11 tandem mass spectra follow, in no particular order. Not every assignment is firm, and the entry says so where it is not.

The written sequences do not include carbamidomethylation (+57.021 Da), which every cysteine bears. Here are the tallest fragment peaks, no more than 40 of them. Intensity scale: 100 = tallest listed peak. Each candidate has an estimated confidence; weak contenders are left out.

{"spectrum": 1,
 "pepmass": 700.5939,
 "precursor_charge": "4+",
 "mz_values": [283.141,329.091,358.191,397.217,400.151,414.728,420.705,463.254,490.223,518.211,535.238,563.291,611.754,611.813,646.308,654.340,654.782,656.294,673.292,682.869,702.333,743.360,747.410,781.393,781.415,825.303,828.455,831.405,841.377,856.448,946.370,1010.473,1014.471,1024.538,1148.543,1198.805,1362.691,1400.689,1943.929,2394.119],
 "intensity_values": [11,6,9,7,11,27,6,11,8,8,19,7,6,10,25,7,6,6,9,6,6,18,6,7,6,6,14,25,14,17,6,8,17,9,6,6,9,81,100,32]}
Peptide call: RSNCKPIPANLQLCHGIEYQNMR
Posterior probability: 90%
Also possible: -
Modifications: only the fixed ones
Molecular formula: C117H191N39O35S3
Matched intensity: 42%
Annotated peaks: y_8 (1010.473), y_13^2+ (831.405), y_16 (1943.929), b_4 (518.211), b_5 (646.308), b_6 (743.360), b_7 (856.448), b_9 (1024.538), b_12-17 (1362.691), a_4 (490.223), a_7 (828.455), PAN internal (283.141)

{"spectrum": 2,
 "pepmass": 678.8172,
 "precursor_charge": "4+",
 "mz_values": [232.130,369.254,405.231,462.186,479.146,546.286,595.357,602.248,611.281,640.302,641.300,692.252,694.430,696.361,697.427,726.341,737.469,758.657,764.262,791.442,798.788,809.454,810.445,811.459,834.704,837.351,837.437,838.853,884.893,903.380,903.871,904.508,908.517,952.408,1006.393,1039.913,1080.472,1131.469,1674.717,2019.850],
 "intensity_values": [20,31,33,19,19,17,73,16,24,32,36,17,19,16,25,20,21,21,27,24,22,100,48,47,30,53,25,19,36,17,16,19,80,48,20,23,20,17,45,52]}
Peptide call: QSFCFTNFENGKCSVPKAFNTTK
Posterior probability: 60%
Also possible: -
Annotated peaks: y_4^2+ (232.130), y_7 (809.454), y_7^2+ (405.231), b_16^2+ (952.408), y_7-18 (791.442)

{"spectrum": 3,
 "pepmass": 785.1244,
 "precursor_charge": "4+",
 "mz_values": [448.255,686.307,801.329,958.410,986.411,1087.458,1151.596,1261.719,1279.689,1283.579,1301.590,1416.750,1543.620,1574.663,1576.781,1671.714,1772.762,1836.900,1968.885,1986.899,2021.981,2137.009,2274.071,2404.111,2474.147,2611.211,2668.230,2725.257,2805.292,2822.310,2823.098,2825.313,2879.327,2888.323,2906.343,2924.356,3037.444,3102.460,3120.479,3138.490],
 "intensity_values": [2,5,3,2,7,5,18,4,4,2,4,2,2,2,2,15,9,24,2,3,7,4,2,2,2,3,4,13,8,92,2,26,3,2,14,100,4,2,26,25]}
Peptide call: TLTPGGHAEHDGQPYCHKPCYGILFGPK
Posterior probability: 99%
Also possible: -
Modifications: only the fixed ones
Molecular formula: C140H205N39O40S2
Matched intensity: 47%
Annotated peaks: y_4 (448.255), y_10 (1151.596), y_11 (1279.689), y_12 (1416.750), y_13 (1576.781), y_15 (1836.900), y_17 (2021.981), y_18 (2137.009), y_19 (2274.071), y_21 (2474.147), y_22 (2611.211), y_23 (2668.230), y_24 (2725.257), y_25 (2822.310), b_13 (1301.590), b_18 (1986.899), y_25-17 (2805.292), y_26-17 (2906.343), b_13-18 (1283.579), b_18-18 (1968.885), PYCHK internal (686.307)

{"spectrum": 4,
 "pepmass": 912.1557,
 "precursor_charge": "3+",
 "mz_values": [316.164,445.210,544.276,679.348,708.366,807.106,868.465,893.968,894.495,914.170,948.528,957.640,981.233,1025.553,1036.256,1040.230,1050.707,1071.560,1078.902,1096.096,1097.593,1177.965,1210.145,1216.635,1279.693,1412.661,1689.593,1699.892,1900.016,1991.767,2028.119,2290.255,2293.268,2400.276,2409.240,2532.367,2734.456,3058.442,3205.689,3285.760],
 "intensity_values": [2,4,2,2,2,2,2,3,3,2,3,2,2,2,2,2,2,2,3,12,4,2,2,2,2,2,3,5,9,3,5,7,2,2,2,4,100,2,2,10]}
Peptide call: MALEVYKLSLEIEQLELQRDSAR
Posterior probability: 90%
Also possible: -
Modifications: none
Molecular formula: C119H200N32O39S
Matched intensity: 72%
Annotated peaks: y_14 (1699.892), y_15^2+ (893.968), y_16 (1900.016), y_17 (2028.119), y_18^2+ (1096.096), y_19 (2290.255), y_20^2+ (1210.145), y_21 (2532.367), b_3 (316.164), b_4 (445.210), b_5 (544.276), b_8 (948.528), p (2734.456)

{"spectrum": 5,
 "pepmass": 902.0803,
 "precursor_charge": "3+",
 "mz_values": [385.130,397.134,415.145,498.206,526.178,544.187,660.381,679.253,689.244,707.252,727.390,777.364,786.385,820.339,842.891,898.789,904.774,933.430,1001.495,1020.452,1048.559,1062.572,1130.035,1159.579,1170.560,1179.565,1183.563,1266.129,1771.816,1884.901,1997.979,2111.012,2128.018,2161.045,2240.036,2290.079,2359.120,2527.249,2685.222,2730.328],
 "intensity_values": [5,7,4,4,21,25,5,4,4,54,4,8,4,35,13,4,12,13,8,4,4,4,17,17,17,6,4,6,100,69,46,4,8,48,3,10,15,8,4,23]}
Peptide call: SMEYRDVDHRLPGSQM[+15.9949]FGYGQSK
Posterior probability: 55%
Also possible: -
Annotated peaks: y_7 (786.385), y_8 (933.430), b_15 (1771.816), y_20-17^2+ (1170.560)

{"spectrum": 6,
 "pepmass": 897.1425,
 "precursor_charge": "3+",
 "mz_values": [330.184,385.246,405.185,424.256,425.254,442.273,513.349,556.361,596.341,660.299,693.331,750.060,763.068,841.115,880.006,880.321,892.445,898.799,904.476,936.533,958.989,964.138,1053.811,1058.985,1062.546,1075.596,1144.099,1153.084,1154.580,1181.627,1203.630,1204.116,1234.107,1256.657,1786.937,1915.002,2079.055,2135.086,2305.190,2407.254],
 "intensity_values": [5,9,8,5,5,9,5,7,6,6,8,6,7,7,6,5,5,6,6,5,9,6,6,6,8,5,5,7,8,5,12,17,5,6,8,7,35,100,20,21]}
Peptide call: GLITGIGYEVMVSGFTQGHQTKPLR
Posterior probability: 90%
Also possible: -
Modifications: none
Molecular formula: C120H193N33O35S
Matched intensity: 46%
Annotated peaks: y_4 (513.349), y_8 (936.533), y_17 (1915.002), y_19 (2135.086), y_22^2+ (1203.630), b_4 (385.246), b_5 (442.273), b_9 (904.476), b_22 (2305.190), b_22^2+ (1153.084), b_5-18 (424.256), b_22-18^2+ (1144.099), VMV internal (330.184)

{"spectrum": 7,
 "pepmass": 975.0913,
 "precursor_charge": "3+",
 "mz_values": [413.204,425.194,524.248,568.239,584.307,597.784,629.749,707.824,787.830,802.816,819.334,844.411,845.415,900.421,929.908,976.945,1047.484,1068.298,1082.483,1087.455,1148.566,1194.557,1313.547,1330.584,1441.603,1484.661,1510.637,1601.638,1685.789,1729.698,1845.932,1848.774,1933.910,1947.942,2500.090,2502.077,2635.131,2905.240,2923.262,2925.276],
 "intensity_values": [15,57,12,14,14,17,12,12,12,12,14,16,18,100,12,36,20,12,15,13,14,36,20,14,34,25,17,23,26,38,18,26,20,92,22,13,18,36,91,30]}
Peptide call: TWHPEHFFCAQCGAFFGPEGFHEK
Posterior probability: 90%
Also possible: -
Modifications: only the fixed ones
Molecular formula: C136H175N35O35S2
Matched intensity: 44%
Annotated peaks: y_8 (900.421), y_9 (1047.484), y_9^2+ (524.248), y_10 (1194.557), y_10^2+ (597.784), b_3 (425.194), b_8 (1082.483), b_10 (1313.547), b_11 (1441.603), b_12 (1601.638), b_14 (1729.698), p (2923.262)

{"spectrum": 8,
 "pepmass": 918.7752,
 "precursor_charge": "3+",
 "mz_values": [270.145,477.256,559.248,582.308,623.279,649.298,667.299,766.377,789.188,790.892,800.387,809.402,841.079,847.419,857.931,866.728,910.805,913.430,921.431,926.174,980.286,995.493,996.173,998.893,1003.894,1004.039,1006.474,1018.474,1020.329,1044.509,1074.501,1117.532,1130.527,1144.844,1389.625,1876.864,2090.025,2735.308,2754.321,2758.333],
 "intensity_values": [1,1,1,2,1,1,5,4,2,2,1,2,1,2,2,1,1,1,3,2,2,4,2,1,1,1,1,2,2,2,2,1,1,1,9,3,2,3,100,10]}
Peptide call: AEEHTVVLTVTGEPCHFPFQYHR
Posterior probability: 60%
Also possible: -
Annotated peaks: y_6 (847.419), y_17^2+ (1044.509), b_6 (667.299), b_7 (766.377), b_6-18 (649.298), p (2754.321)

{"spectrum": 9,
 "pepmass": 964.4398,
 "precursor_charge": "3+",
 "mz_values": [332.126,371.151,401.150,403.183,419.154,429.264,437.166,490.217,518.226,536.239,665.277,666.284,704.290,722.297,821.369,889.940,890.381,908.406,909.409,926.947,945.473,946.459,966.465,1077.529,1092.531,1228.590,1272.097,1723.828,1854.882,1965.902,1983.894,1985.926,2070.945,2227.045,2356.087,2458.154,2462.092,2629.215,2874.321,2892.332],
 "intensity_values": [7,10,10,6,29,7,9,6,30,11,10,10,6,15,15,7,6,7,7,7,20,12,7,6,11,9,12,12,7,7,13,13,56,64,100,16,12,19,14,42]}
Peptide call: DFSSVEGVSMEP[+15.9949]GTFNVFPCYQLHK
Posterior probability: 85%
Also possible: -
Modifications: oxidation on P12
Molecular formula: C129H187N31O41S2
Matched intensity: 70%
Annotated peaks: y_7 (945.473), y_8 (1092.531), y_14 (1723.828), y_15^2+ (926.947), y_16 (1983.894), y_17 (2070.945), y_19 (2227.045), y_20 (2356.087), y_23 (2629.215), b_4 (437.166), b_5 (536.239), b_6 (665.277), b_7 (722.297), b_8 (821.369), b_9 (908.406), y_16-18 (1965.902), b_3-18 (332.126), b_4-18 (419.154), b_5-18 (518.226), b_7-18 (704.290), b_9-18 (890.381), SSVE internal (403.183), b_9 iso1 (909.409)

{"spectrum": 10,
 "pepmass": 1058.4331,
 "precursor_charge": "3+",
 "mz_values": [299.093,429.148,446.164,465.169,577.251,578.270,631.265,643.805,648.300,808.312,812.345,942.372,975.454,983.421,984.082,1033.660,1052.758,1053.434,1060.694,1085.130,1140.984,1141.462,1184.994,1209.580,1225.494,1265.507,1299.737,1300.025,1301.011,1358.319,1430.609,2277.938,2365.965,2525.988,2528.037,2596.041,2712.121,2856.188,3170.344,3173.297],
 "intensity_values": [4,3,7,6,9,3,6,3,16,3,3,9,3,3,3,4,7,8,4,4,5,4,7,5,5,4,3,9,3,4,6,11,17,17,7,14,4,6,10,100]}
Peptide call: DNSFLACSPLWSHECGSSYYTTGMCSR
Posterior probability: 60%
Also possible: -
Annotated peaks: y_7 (812.345), y_10 (1225.494), y_20 (2365.965), y_21 (2525.988), b_6 (648.300), b_4-18 (446.164), b_6-17 (631.265), p-17^3+ (1052.758), p (3173.297)

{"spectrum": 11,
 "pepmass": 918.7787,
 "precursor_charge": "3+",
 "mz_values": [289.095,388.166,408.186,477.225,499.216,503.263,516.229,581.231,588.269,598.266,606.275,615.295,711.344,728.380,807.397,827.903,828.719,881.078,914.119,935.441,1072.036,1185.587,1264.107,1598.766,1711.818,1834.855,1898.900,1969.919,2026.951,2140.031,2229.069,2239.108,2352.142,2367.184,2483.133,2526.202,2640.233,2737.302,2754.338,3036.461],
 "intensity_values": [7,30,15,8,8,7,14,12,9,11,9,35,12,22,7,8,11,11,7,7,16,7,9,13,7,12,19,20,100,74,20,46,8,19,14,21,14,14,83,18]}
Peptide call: NLTRM[+15.9949]DLSGNGVGFPGMMLLCEGLR
Posterior probability: 35%
Also possible: NLTRMDLSGNGVGFPGMM[+15.9949]LLCEGLR (confidence 15%); NLTRMDLSGNGVGFPGM[+15.9949]MLLCEGLR (confidence 10%)
Annotated peaks (top candidate): y_23^2+ (1264.107), y_24 (2640.233), b_11^2+ (588.269), b_5-17 (615.295)

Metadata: This sample is of Homo sapiens origin. Tissue ground in liquid nitrogen, lysed in Triton X-100 buffer with protease inhibitors, acetone precipitated, trypsin digested, reduced and alkylated, desalted on Strata X SPE; Khib peptide enrichment for the modification analysis; timsTOF Pro LC-MS/MS. Digestion was done with trypsin. Mass spectrometer: timsTOF Pro. Fragment peaks have been charge-reduced to 1+ wherever their charge could be determined.